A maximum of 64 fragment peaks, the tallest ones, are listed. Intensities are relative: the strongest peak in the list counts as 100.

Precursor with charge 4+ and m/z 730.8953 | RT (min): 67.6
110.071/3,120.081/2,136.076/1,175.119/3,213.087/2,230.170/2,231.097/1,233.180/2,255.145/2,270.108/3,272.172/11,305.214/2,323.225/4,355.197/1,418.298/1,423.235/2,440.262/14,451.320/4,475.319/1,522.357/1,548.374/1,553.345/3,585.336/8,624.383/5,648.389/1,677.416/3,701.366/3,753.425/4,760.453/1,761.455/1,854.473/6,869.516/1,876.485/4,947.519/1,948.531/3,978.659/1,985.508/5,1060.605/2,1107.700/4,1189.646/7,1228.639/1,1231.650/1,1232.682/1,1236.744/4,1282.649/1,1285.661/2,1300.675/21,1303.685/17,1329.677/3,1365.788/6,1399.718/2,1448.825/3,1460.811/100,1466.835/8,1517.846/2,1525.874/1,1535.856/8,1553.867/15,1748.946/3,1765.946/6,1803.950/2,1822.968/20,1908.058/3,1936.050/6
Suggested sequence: [+304.2071]-K[+304.2071]QLEEETSPDGIMTEALPPAR
Match confidence: fairly confident
Competing matches: [+304.2071]-K[+304.2071]QLEEETSPDGIMTEALPAPR (doubtful)
These differ by one swap of neighbours.
Calculated mass: 2919.5509 Da; Precursor mass error: +0.4 ppm; Cleavages seen: 15 of 20; Protein's organism: Rattus norvegicus; Measured neutral mass: 2919.552 Da; Cleavage: one end was not made by the enzyme
Peak identities (best match): 175.12 = y1; 270.11 = internal-PDG; 305.21 = intact tag; 423.24 = y4-NH3; 440.26 = y4; 553.35 = y5; 624.38 = y6; 753.43 = y7; 854.47 = y8; 978.66 = b3; 985.51 = y9; 1107.70 = b4; 1236.74 = b5; 1365.79 = b6; 1448.83 = b7-H2O; 1466.84 = b7; 1525.87 = a8; 1535.86 = b8-H2O; 1553.87 = b8; 1765.95 = b10; 1822.97 = b11; 1908.06 = a12; 1936.05 = b12

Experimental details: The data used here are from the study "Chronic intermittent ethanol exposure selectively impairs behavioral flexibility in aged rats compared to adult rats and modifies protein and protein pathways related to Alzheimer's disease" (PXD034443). The sample material stems from Rattus norvegicus. Sample conditions: material: hippocampus; time: aged (70 weeks old at start); tmt mix: ethanol gavage and water gavage rats; fraction: 19. The peptides result from digestion with trypsin. Acquisition instrument: Q Exactive HF.